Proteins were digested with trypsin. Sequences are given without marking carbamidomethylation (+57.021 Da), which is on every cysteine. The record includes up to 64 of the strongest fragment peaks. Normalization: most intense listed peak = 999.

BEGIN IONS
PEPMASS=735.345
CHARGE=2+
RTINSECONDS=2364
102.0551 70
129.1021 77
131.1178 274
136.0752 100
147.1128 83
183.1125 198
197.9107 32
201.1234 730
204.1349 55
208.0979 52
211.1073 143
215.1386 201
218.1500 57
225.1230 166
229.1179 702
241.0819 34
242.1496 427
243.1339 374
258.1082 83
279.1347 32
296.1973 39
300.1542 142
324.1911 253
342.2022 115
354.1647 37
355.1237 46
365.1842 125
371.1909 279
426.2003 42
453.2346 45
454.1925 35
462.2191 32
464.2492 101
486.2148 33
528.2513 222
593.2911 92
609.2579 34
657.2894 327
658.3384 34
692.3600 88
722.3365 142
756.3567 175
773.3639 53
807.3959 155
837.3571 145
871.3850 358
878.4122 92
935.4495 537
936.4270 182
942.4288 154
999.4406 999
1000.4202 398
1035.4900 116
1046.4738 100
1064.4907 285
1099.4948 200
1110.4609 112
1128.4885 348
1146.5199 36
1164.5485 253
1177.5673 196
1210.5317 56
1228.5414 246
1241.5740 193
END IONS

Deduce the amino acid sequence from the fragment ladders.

Since the precursor at m/z 735.345 has charge 2+, its neutral mass is 1468.675 Da.

y ladder from the C-terminus, baseline water + proton = 19.018:
y1 147.1128: +128.0950 = K
y2 218.1500: +71.0372 = A
y3 365.1842: +147.0342 = M(+15.99)
y4 528.2513: +163.0671 = Y
y5 657.2894: +129.0381 = E
y6 756.3567: +99.0673 = V
y7 871.3850: +115.0283 = D
y? 999.4406: +128.0556 = a gap consistent with Q, or A + G
y? 1128.4885: +129.0479 = E
y? 1241.5740: +113.0855 = L/I
What remains between the final y ion and the whole peptide (MH+)? 228.11 = a gap consistent with D + L/I, or E + V, or M + P

The b series goes from the N-terminus, and its starting value is a proton (1.007):
b2 229.1179: +228.1106 = a gap consistent with D + L/I, or E + V, or M + P
b3 342.2022: +113.0843 = L/I
b? 942.4288: +600.2266 = an open gap

Result: <228.1106>LE<128.0556>DVEYM[Oxidation]AK, incomplete where a mass is shown. L is written for L/I.

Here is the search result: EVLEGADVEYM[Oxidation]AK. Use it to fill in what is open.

EV accounts for the 228.1106 gap (calc. 228.111).
GA accounts for the 128.0556 gap (calc. 128.059).
Peptide mass: 1468.676 Da (calculated).

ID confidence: 99%
Assigned peaks: y9+ = 999.4406; a2+ = 201.1234; b2+ = 229.1179; y9-CH4SO+ = 935.4495; LE internal = 243.1339; y7+ = 871.3850; y10+ = 1128.4885; y5+ = 657.2894; y10-CH4SO+ = 1064.4907; b3-H2O+ = 324.1911; y4+ = 528.2513; LE-CO internal = 215.1386; y11-CH4SO+ = 1177.5673; y11+ = 1241.5740; y6+ = 756.3567; LE-H2O internal = 225.1230; b9+ = 942.4288; b2-H2O+ = 211.1073; LEG internal = 300.1542; y3+ = 365.1842; b3+ = 342.2022; y10-H2O+ = 1110.4609; y4-CH4SO+ = 464.2492; imm. Y = 136.0752; y5-CH4SO+ = 593.2911; y6-CH4SO+ = 692.3600; EGA internal = 258.1082; y1+ = 147.1128; y1-H2O+ = 129.1021; a1+ = 102.0551; y2+ = 218.1500; b4-H2O+ = 453.2346
Probably co-isolated: LQEVYDLM[Oxidation]EEGK, charge 2, m/z 735.34; its peaks: y2+ = 204.1349; b2+ = 242.1496; b3+ = 371.1909; y4+ = 462.2191; y5+ = 609.2579; y6+ = 722.3365; y9+ = 1099.4948; y10+ = 1228.5414